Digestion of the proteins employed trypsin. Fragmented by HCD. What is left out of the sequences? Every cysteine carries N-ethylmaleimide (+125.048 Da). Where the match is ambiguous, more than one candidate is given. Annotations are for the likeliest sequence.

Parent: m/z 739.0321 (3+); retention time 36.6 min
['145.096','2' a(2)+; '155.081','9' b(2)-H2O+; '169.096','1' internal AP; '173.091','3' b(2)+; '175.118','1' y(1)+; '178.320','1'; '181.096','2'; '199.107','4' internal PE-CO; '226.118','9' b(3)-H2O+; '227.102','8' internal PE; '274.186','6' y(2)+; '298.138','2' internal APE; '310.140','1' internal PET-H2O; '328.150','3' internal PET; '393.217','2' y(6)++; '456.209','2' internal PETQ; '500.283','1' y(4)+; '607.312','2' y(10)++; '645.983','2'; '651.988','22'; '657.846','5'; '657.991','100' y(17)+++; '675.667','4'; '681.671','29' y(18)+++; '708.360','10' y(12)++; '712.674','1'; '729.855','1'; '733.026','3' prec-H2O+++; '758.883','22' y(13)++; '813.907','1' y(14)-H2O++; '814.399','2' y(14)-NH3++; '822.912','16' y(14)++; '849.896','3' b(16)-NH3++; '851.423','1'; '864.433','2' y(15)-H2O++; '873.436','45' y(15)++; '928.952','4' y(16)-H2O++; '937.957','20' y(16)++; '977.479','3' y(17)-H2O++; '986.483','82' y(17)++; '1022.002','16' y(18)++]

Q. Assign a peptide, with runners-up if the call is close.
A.
1) ATAPETQTTTAVEEERPEVR - 99%